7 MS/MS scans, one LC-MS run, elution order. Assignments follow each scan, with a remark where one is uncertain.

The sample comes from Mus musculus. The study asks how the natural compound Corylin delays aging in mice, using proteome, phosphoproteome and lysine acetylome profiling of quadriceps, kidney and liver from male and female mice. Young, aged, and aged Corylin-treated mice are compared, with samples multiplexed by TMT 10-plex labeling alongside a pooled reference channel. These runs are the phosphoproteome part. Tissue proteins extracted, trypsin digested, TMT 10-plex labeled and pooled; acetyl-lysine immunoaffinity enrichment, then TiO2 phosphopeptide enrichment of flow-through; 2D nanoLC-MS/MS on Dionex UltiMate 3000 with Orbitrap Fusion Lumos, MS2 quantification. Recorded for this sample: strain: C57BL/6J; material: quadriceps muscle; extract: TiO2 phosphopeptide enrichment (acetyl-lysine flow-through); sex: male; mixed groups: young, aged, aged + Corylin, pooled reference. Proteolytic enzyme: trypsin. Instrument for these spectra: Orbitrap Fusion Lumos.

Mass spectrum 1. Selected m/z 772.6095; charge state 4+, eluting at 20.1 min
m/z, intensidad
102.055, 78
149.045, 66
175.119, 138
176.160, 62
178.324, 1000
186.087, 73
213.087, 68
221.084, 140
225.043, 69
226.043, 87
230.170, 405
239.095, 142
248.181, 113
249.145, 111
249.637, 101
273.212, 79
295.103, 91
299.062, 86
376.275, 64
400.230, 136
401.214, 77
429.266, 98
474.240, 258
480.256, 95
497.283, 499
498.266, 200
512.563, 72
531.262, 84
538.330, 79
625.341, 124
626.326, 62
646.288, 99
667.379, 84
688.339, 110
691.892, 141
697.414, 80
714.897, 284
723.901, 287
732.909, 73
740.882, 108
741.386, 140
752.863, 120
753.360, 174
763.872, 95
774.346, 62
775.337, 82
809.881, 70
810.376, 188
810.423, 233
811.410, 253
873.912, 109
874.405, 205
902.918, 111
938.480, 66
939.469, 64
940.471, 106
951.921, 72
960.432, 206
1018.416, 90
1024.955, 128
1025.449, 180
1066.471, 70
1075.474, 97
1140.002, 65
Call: (tmt)-EDGNEEDK(tmt)EN(deam)QGDETQGQQPPQR (60%) or (tmt)-EDGNEEDK(tmt)ENQ(deam)GDETQGQQPPQR (35%)
Species: Mus musculus | Neutral mass: 3086.409 Da
Assigned peaks for the leading candidate: 175.119 (y1); 400.230 (y3); 497.283 (y4); 249.145 (y4++); 625.341 (y5); 810.423 (y7); 938.480 (y8); 474.240 (b2); 531.262 (b3); 774.346 (b5); 1018.416 (b7); 688.339 (b8++); 752.863 (b9++); 810.376 (b10++); 874.405 (b11++); 902.918 (b12++); 960.432 (b13++); 1024.955 (b14++); 1075.474 (b15++); 480.256 (y4-NH3); 951.921 (b13-NH3++); 1066.471 (b15-H2O++); 102.055 (Imm-E); 230.170 (intact tag); 753.360 (b9++ isotope); 1025.449 (b14++ isotope)

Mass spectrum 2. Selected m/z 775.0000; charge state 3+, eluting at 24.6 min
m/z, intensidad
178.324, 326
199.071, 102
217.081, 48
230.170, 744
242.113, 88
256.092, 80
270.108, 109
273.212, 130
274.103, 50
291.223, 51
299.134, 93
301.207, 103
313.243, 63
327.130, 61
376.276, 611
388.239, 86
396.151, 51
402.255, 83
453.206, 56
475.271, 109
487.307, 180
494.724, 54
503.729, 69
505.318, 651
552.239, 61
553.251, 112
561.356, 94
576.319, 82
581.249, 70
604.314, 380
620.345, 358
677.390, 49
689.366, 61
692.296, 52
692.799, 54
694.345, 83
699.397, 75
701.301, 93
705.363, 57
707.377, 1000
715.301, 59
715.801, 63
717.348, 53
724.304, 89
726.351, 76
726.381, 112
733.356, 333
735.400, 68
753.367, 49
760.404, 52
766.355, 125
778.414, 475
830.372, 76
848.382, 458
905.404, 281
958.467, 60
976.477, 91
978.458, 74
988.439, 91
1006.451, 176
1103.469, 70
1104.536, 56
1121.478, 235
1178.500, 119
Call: (tmt)-ASSEEDGTN(deam)GAS(ph)EASDEK(tmt) (90%)
Precursor error: -0.4 ppm | Species: Mus musculus | Neutral mass: 2321.978 Da
Assigned peaks: 376.276 (y1); 505.318 (y2); 620.345 (y3); 707.377 (y4); 778.414 (y5); 301.207 (b1); 388.239 (b2); 475.271 (b3); 604.314 (b4); 733.356 (b5); 848.382 (b6); 905.404 (b7); 1006.451 (b8); 1121.478 (b9); 1178.500 (b10); 487.307 (y2-H2O); 689.366 (y4-H2O); 760.404 (y5-H2O); 976.477 (y7-H3PO4); 1104.536 (y9-H3PO4); 830.372 (b6-H2O); 988.439 (b8-H2O); 1103.469 (b9-H2O); 273.212 (a1); 576.319 (a4); 705.363 (a5); 978.458 (a8); 199.071 (int SE-H2O); 217.081 (int SE); 256.092 (int DGT-H2O); 274.103 (int DGT); 230.170 (intact tag)

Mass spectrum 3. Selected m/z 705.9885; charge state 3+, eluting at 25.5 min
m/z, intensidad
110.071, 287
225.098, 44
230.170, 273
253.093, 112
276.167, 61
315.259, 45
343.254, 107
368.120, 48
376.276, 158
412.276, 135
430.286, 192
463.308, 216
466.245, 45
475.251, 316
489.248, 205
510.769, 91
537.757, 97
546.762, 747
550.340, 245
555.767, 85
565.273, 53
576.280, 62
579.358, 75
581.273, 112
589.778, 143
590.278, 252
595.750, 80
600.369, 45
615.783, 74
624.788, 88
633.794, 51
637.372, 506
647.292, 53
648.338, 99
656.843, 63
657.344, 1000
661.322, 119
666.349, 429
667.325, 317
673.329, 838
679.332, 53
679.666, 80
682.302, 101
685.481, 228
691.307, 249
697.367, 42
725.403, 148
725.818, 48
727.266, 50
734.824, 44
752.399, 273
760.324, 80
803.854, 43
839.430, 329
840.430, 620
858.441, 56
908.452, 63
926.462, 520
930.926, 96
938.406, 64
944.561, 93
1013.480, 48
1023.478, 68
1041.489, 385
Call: (tmt)-LSPS(ph)Q(deam)DHDSSDSSSK(tmt) (90%)
Precursor error: +1.2 ppm | Species: Mus musculus | Neutral mass: 2114.944 Da
Assigned peaks: 376.276 (y1); 463.308 (y2); 550.340 (y3); 637.372 (y4); 752.399 (y5); 839.430 (y6); 926.462 (y7); 1041.489 (y8); 589.778 (y9++); 647.292 (y10++); 343.254 (b1); 430.286 (b2); 938.406 (b6); 595.750 (b8++); 908.452 (y7-H2O); 1023.478 (y8-H2O); 412.276 (b2-H2O); 725.403 (b5-H3PO4); 840.430 (b6-H3PO4); 489.248 (b7-H3PO4++); 546.762 (b8-H3PO4++); 590.278 (b9-H3PO4++); 633.794 (b10-H3PO4++); 691.307 (b11-H3PO4++); 734.824 (b12-H3PO4++); 315.259 (a1); 673.329 (parent-H3PO4+++); 225.098 (int DH-CO); 253.093 (int DH); 368.120 (int DHD); 110.071 (Imm-H); 230.170 (intact tag)

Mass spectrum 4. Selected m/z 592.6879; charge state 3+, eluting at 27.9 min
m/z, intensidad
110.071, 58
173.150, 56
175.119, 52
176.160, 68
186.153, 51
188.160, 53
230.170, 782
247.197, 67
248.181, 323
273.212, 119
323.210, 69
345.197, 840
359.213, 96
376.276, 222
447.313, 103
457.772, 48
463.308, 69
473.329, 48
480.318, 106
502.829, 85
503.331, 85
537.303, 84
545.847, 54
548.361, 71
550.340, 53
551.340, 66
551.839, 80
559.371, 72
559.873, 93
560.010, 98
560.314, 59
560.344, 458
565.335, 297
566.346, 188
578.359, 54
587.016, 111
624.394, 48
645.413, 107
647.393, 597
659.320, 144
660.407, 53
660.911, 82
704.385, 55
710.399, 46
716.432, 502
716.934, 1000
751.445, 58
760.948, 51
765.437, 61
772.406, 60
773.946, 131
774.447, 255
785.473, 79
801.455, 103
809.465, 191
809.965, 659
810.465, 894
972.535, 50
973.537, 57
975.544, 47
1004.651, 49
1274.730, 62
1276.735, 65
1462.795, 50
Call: (tmt)-N(deam)GQEIK(tmt)PSSK(tmt) (99%)
Precursor error: +1.2 ppm | Species: Mus musculus | Neutral mass: 1775.042 Da
Assigned peaks: 376.276 (y1); 463.308 (y2); 550.340 (y3); 647.393 (y4); 1004.651 (y5); 502.829 (y5++); 559.371 (y6++); 716.432 (y9++); 345.197 (b1); 659.320 (b4); 772.406 (b5); 565.335 (b6++); 587.016 (parent-NH3+++); 230.170 (intact tag); 503.331 (y5++ isotope); 559.873 (y6++ isotope)

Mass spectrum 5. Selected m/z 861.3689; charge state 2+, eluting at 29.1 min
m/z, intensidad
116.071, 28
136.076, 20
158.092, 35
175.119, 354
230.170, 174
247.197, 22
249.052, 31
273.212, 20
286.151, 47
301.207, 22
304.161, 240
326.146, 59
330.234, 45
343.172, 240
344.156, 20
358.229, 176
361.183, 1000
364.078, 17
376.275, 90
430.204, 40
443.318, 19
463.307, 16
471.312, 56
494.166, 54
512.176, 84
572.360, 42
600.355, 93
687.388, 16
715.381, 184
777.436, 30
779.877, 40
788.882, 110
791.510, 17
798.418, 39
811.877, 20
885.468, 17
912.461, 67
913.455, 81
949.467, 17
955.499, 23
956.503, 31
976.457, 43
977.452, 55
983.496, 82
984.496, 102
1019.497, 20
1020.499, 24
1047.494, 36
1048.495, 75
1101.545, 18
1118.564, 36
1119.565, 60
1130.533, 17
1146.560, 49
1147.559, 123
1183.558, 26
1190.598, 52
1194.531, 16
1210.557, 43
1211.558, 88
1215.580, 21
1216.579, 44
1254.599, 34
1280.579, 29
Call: (tmt)-QLEDM(ox)NAYC(mmts)GER as its M+2 isotope (95%)
Species: Mus musculus | Neutral mass: 1720.723 Da (M+2 peak)
Assigned peaks: 175.119 (y1); 304.161 (y2); 361.183 (y3); 358.229 (b1); 471.312 (b2); 600.355 (b3); 715.381 (b4); 976.457 (b6); 1047.494 (b7); 1210.557 (b8); 158.092 (y1-NH3); 286.151 (y2-H2O); 343.172 (y3-H2O); 344.156 (y3-NH3); 798.418 (b5-CH4SO); 912.461 (b6-CH4SO); 983.496 (b7-CH4SO); 1146.560 (b8-CH4SO); 330.234 (a1); 443.318 (a2); 572.360 (a3); 687.388 (a4); 1019.497 (a7); 136.076 (Imm-Y); 230.170 (intact tag); 977.452 (b6 isotope); 984.496 (b7-CH4SO isotope); 1020.499 (a7 isotope); 1048.495 (b7 isotope); 1147.559 (b8-CH4SO isotope); 1211.558 (b8 isotope)

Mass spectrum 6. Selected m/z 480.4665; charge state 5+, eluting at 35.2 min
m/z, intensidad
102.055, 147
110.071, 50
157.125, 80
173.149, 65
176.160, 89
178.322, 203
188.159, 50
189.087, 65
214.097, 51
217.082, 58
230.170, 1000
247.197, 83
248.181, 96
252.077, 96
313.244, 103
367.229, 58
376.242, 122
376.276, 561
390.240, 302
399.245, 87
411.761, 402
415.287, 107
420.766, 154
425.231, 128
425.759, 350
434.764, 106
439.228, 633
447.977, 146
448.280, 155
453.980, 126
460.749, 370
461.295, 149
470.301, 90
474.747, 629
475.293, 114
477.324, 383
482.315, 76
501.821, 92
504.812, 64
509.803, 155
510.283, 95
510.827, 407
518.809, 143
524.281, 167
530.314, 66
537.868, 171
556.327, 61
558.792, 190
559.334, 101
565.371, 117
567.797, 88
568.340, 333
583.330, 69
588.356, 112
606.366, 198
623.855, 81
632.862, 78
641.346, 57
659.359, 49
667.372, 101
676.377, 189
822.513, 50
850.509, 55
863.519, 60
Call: (tmt)-S(ph)RPLNAVSQ(deam)DGK(tmt)ETK(tmt) (85%)
Precursor error: +3.7 ppm | Neutral mass: 2397.296 Da
Assigned peaks: 376.276 (y1); 477.324 (y2); 606.366 (y3); 482.315 (y4++); 510.827 (y5++); 568.340 (y6++); 632.862 (y7++); 676.377 (y8++); 439.228 (b5++); 474.747 (b6++); 524.281 (b7++); 567.797 (b8++); 588.356 (y3-H2O); 501.821 (y5-H2O++); 559.334 (y6-H2O++); 623.855 (y7-H2O++); 667.372 (y8-H2O++); 390.240 (b5-H3PO4++); 850.509 (b6-H3PO4); 425.759 (b6-H3PO4++); 475.293 (b7-H3PO4++); 518.809 (b8-H3PO4++); 558.792 (b8-H2O++); 583.330 (b9-H3PO4++); 189.087 (int SQ(deam)-CO); 217.082 (int SQ(deam)); 415.287 (int GK(tmt)); 530.314 (int DGK(tmt)); 659.359 (int Q(deam)DGK(tmt)); 102.055 (Imm-E); 230.170 (intact tag)

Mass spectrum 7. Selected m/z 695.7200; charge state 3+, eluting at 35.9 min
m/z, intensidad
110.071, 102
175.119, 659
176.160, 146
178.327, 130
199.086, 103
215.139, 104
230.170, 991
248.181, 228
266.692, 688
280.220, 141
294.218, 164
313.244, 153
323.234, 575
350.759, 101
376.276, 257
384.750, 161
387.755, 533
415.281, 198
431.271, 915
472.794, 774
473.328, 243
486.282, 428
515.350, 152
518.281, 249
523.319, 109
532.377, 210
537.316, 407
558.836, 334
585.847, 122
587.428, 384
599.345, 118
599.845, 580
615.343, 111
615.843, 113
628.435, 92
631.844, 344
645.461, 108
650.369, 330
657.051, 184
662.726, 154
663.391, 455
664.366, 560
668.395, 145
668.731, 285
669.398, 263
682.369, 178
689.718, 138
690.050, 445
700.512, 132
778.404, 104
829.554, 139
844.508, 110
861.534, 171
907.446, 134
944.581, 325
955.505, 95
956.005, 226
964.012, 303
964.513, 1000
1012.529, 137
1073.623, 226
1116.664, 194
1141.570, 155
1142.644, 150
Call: (tmt)-K(tmt)LEDEC(triox)SELK(tmt)R (90%)
Precursor error: -0.5 ppm | Species: Mus musculus | Neutral mass: 2084.138 Da
Assigned peaks: 175.119 (y1); 532.377 (y2); 266.692 (y2++); 645.461 (y3); 323.234 (y3++); 387.755 (y4++); 861.534 (y5); 431.271 (y5++); 1012.529 (y6); 1141.570 (y7); 587.428 (b1); 294.218 (b1++); 700.512 (b2); 350.759 (b2++); 829.554 (b3); 415.281 (b3++); 944.581 (b4); 472.794 (b4++); 1073.623 (b5); 537.316 (b5++); 515.350 (y2-NH3); 628.435 (y3-NH3); 844.508 (y5-NH3); 689.718 (parent-H2O+++); 690.050 (parent-NH3+++); 230.170 (intact tag)